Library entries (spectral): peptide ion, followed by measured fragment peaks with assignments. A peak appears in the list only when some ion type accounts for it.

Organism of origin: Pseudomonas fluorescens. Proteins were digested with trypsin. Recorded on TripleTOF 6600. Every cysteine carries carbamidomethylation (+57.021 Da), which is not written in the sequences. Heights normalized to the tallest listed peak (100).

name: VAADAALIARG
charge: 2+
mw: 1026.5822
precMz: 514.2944
mass/charge	INTENSITY (%)	annotation
857.479	100	y9
600.376	40	y6
786.446	38	y8
928.515	26	y10
671.418	23	y7
171.114	14	b2
529.344	13	y5
416.260	11	y4
86.097	9	imm. L/I
143.118	5	a2
303.176	5	y3
499.254	4	b6
612.327	4	b7
242.152	4	b3
ID confidence: fairly high

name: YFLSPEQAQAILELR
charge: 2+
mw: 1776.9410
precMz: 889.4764
mass/charge	INTENSITY (%)	annotation
1267.696	100	y11
1777.944	49	precursor
1354.728	33	y12
913.545	10	y8
311.138	10	b2
1467.817	9	y13
511.253	8	b4
283.143	7	a2
86.097	7	imm. L/I
634.347	5	y11²⁺
842.505	5	y7
530.326	5	y4
1041.599	5	y9
1170.633	4	y10
714.448	3	y6
493.240	2	b4-H2O
120.080	2	imm. F
1361.686	2	b12
ID confidence: high

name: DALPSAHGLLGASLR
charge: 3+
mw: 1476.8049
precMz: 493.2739
mass/charge	INTENSITY (%)	annotation
1477.818	100	precursor
1178.666	62	y12
786.481	12	y8
86.096	7	imm. L/I
300.156	7	b3
503.288	4	y5
1291.758	3	y13
159.075	3	a2
616.373	3	y6
187.071	3	b2
923.539	2	y9
1081.613	1	y11
729.462	1	y7
185.127	1	AL internal
563.296	1	PSAHGL internal
541.317	1	y11²⁺
ID confidence: high

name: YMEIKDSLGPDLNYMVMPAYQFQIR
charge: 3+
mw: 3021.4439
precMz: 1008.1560
mass/charge	INTENSITY (%)	annotation
1022.544	100	y8
1153.583	37	y9
1252.653	20	y10
2728.365	9	y23
1383.687	8	y11
1639.773	5	b14
854.447	4	y6
86.098	4	imm. L/I
925.488	4	y7
1869.892	3	b16
1546.762	3	y12
136.076	3	imm. Y
1249.589	3	b11
980.473	3	b8
1476.702	2	b13
691.396	2	y5
1037.504	2	b9
ID confidence: high